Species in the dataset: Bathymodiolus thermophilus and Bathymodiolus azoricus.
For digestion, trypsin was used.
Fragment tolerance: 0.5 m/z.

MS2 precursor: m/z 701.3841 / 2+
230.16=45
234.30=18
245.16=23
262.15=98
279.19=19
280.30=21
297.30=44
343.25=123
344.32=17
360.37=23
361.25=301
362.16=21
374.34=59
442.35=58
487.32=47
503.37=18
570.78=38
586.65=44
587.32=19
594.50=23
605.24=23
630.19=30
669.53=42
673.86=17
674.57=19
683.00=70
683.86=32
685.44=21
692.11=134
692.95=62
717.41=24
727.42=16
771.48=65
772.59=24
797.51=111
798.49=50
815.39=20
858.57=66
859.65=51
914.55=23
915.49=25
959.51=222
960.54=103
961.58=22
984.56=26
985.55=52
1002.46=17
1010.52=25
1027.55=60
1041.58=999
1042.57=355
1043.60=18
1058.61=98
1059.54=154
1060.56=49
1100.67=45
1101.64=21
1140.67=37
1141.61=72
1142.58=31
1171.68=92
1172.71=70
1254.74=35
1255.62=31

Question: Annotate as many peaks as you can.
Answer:
245.16,b2-17
262.15,b2
343.25,y3-17 or b3-18
360.37,y3
361.25,b3
362.16,b3 isotope
442.35,y4-17
605.24,b5
685.44,b6-17
692.11,precursor-18^2
797.51,y7
815.39,b7
915.49,a8
1041.58,y9
1140.67,y10
1141.61,b10
1142.58,b10 isotope
1254.74,y11

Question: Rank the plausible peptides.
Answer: M[+15.9949]NVPFPIQVVNK, 99%